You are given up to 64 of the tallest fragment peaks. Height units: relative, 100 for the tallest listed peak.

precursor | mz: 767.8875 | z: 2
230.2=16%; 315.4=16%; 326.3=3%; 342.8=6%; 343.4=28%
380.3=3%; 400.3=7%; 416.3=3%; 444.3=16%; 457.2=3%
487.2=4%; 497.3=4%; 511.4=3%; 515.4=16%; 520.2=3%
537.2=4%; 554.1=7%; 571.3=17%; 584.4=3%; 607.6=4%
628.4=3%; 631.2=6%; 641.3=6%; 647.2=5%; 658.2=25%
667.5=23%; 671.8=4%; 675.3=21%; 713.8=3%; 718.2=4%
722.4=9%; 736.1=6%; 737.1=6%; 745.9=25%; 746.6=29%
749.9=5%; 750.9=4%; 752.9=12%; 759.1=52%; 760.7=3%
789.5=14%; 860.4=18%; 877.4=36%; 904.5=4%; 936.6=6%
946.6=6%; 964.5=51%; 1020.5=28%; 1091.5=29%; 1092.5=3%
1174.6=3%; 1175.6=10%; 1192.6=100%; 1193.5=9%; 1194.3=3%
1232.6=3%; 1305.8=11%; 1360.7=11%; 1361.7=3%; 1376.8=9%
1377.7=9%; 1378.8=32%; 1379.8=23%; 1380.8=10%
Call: [TMT6plex]-ITAC[Carbamidomethyl]AMSPNGQR [99%]
Precursor error: +0.6 ppm
Share of listed intensity explained: 66%
Backbone bonds with an ion: 10 of 11
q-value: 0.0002
Source protein: 66 kDa stress protein (PAPYR_7078, A0ABQ8UDW7)
Protein positions: 518-529
Measured neutral mass: 1533.760 Da
Ion assignments: 571.3: y5, 658.2: y6, 789.5: y7, 860.4: y8, 1020.5: y9, 1091.5: y10, 1192.6: y11, 343.4: b1, 444.3: b2, 515.4: b3, 675.3: b4, 746.6: b5, 877.4: b6, 964.5: b7, 1175.6: b9, 1232.6: b10, 1360.7: b11, 457.2: y4-NH3, 641.3: y6-NH3, 537.2: y10-H2O++, 1174.6: y11-H2O, 497.3: b3-H2O, 946.6: b7-H2O, 416.3: a2, 487.2: a3, 936.6: a7, 759.1: parent-H2O++, 1092.5: y10 13C, 1193.5: y11 13C, 1361.7: b11 13C

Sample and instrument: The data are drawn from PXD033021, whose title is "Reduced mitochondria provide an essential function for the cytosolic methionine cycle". Source species: Paratrimastix pyriformis. Conditions of this sample: material: cells; tmt channels: differential centrifugation subcellular fractions (LOPIT). Proteins were subjected to digestion with trypsin. These are CID spectra acquired on Orbitrap Fusion. Fragment tolerance: 0.5 m/z.